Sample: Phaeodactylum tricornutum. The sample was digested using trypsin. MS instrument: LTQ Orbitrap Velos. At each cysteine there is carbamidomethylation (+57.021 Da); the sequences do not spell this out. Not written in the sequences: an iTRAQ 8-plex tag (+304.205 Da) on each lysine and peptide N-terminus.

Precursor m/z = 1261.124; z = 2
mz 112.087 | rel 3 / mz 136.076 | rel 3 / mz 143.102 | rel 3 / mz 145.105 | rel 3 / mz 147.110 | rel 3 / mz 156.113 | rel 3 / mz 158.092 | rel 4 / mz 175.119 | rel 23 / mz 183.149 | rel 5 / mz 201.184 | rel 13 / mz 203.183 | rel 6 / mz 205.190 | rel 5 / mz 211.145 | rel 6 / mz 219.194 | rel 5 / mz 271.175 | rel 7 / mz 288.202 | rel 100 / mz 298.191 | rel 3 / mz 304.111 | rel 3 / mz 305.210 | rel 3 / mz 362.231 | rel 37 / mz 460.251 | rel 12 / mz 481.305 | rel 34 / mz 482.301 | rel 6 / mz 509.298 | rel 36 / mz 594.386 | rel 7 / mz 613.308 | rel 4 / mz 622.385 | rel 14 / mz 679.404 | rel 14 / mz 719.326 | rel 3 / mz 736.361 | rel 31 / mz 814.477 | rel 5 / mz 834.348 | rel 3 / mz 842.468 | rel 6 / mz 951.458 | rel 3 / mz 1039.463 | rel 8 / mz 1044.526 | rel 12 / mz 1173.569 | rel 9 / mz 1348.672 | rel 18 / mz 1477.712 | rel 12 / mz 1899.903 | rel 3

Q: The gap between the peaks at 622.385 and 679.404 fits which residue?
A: The residue matching the gap of 57.019 is glycine (G), residue mass 57.021.

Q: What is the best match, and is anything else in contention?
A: GFLGYSDEPLVSTDFEGDLR (very strong)

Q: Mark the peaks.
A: 175.119 y1 +R; 288.202 y2 +L; 460.251 y4 +GD; 736.361 y6 +FE; 1039.463 y9 +STD; 1348.672 y12 +PLV; 1477.712 y13 +E; 362.231 b1 +G; 509.298 b2 +F; 622.385 b3 +L; 679.404 b4 +G; 842.468 b5 +Y; 1044.526 b7 +SD; 1173.569 b8 +E; 158.092 y1-NH3; 271.175 y2-NH3; 719.326 y6-NH3; 481.305 a2; 594.386 a3; 814.477 a5; 183.149 internal-PL-CO; 211.145 internal-PL; 304.111 internal-STD; 112.087 imm R-NH3; 136.076 imm Y; 305.210 whole tag